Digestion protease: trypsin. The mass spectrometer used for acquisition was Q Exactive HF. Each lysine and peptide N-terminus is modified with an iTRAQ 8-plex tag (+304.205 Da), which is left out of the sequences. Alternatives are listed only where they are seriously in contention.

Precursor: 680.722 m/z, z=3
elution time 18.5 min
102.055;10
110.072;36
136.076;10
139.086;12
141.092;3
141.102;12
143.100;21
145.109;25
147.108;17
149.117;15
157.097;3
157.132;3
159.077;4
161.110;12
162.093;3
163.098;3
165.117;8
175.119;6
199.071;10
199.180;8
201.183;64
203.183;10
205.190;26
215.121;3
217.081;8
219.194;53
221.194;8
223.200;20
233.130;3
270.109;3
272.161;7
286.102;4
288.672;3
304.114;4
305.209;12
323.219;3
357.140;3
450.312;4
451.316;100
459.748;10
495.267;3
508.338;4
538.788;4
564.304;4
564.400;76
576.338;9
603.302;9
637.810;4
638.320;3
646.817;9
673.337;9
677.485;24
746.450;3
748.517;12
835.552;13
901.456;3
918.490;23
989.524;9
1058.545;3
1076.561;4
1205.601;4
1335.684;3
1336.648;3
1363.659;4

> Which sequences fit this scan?
RDVAGDASESALLK (firm, 99%)

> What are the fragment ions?
102.055 -> Imm-E, 159.077 -> internal-AS, 199.071 -> internal-SE-H2O, 217.081 -> internal-SE, 272.161 -> internal-SAL, 286.102 -> internal-SES-H2O, 288.672 -> b2²⁺, 304.114 -> internal-SES, 305.209 -> whole tag, 451.316 -> y1, 459.748 -> b6²⁺, 495.267 -> b7²⁺, 538.788 -> b8²⁺, 564.400 -> y2, 576.338 -> b2, 603.302 -> b9²⁺, 637.810 -> b10-H2O²⁺, 646.817 -> b10²⁺, 673.337 -> b11-H2O²⁺, 677.485 -> y3, 746.450 -> b4, 748.517 -> y4, 835.552 -> y5, 901.456 -> b6-NH3, 918.490 -> b6, 989.524 -> b7, 1058.545 -> b8-H2O, 1076.561 -> b8, 1205.601 -> b9, 1363.659 -> b11

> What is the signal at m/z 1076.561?
The peak at m/z 1076.561 is the ion b8, which here means the first 8 residues (RDVAGDAS), charge 1+.

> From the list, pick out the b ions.
b2, b4, b6, b7, b8, b9, b10 and b11.

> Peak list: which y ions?
y1, y2, y3, y4 and y5.